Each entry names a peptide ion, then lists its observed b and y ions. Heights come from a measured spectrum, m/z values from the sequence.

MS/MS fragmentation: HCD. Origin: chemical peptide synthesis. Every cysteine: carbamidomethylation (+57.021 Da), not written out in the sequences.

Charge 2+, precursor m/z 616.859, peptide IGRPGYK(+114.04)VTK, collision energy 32
147.113[57] <y1>
248.160[100] <y2>
327.214[74] <b3>
347.229[18] <y3>
443.748[38] <b7 2+>
453.756[12] <y7 2+>
493.283[24] <b8 2+>
531.806[7] <y8 2+>
543.806[28] <b9 2+>
589.367[12] <y4>
644.352[32] <b6>
886.489[57] <b7>
906.504[73] <y7>
985.558[85] <b8>
1086.605[49] <b9>

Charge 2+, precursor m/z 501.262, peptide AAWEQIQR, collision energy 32
143.081[16] <b2>
175.119[18] <y1>
303.178[18] <y2>
329.161[9] <b3>
416.262[26] <y3>
430.225[13] <y6 2+>
458.203[4] <b4>
544.320[68] <y4>
586.262[1] <b5>
673.363[100] <y5>
859.442[44] <y6>
930.479[4] <y7>

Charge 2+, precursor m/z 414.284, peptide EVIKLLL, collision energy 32
132.102[100] <y1>
229.118[16] <b2>
245.186[23] <y2>
300.228[5] <y5 2+>
342.202[4] <b3>
358.270[9] <y3>
470.297[4] <b4>
486.365[74] <y4>
583.381[11] <b5>
599.449[42] <y5>
696.465[4] <b6>

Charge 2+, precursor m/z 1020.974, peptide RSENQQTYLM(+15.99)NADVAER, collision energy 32
175.119[40] <y1>
373.183[10] <b3>
474.267[100] <y4>
1120.538[10] <b9>
1567.681[10] <b13>

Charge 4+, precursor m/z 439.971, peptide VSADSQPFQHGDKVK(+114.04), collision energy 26
131.081[8] <y1 2+>
187.108[7] <b2>
258.145[1] <b3>
261.156[6] <y1>
360.224[3] <y2>
373.172[12] <b4>
390.540[10] <y9 3+>
399.217[3] <y6 2+>
460.204[6] <b5>
463.246[2] <y7 2+>
536.780[8] <y8 2+>
585.307[100] <y9 2+>
660.367[8] <y5>
692.852[7] <y11 2+>
750.365[9] <y12 2+>
797.426[9] <y6>
925.485[2] <y7>
1169.606[1] <y9>

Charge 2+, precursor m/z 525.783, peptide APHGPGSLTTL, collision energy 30
132.102[31] <y1>
169.097[3] <b2>
233.150[100] <y2>
306.156[12] <b3>
334.197[7] <y3>
359.188[7] <b8 2+>
363.178[9] <b4>
409.711[12] <b9 2+>
460.230[9] <b5>
490.264[2] <y10 2+>
517.252[5] <b6>
604.284[16] <b7>
717.368[37] <b8>
745.409[1] <y8>
818.416[46] <b9>
919.463[16] <b10>

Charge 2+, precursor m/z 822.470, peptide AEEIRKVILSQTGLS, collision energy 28
201.087[20] <b2>
219.134[9] <y2>
276.155[3] <y3>
330.130[17] <b3>
377.203[23] <y4>
443.214[6] <b4>
505.262[15] <y5>
570.343[4] <b10 2+>
592.294[20] <y6>
599.315[14] <b5>
634.372[28] <b11 2+>
657.909[18] <y12 2+>
684.896[26] <b12 2+>
705.378[19] <y7>
713.407[100] <b13 2+>
722.430[16] <y13 2+>
727.410[13] <b6>
769.949[94] <b14 2+>
786.951[4] <y14 2+>
818.462[8] <y8>
826.478[48] <b7>
939.562[72] <b8>
1052.646[89] <b9>
1139.678[23] <b10>
1201.726[6] <y11>
1267.737[29] <b11>
1425.806[10] <b13>

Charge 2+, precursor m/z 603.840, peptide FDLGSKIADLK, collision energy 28
147.113[19] <y1>
260.197[100] <y2>
263.103[24] <b2>
375.224[3] <y3>
376.187[3] <b3>
416.250[5] <y8 2+>
446.261[5] <y4>
472.792[61] <y9 2+>
520.240[3] <b5>
530.306[16] <y10 2+>
559.345[6] <y5>
648.335[3] <b6>
687.440[5] <y6>
761.419[5] <b7>
774.472[5] <y7>
831.493[21] <y8>
944.578[8] <y9>
947.483[42] <b9>
1059.604[3] <y10>
1060.567[5] <b10>

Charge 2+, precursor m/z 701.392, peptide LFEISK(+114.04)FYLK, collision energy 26
147.113[19] <y1>
260.197[14] <y2>
261.160[75] <b2>
390.202[73] <b3>
423.260[15] <y3>
450.253[2] <y6 2+>
503.286[13] <b4>
506.795[5] <y7 2+>
570.329[20] <y4>
571.316[27] <y8 2+>
590.318[5] <b5>
644.850[48] <y9 2+>
812.466[22] <y5>
832.456[6] <b6>
899.499[100] <y6>
979.525[6] <b7>
1012.583[64] <y7>
1141.625[99] <y8>
1255.672[10] <b9>
1288.694[9] <y9>

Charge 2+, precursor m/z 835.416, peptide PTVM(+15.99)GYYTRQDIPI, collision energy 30
199.108[11] <b2>
229.155[100] <y2>
298.176[7] <b3>
342.239[3] <y3>
445.212[9] <b4>
664.801[63] <b11 2+>
665.296[40] <b6>
721.343[21] <b12 2+>
741.425[2] <y6>
769.869[2] <b13 2+>
842.473[4] <y7>
1005.536[9] <y8>
1168.600[4] <y9>
1225.621[14] <y10>
1328.594[21] <b11>
1372.657[7] <y11>
1441.678[24] <b12>
1471.725[4] <y12>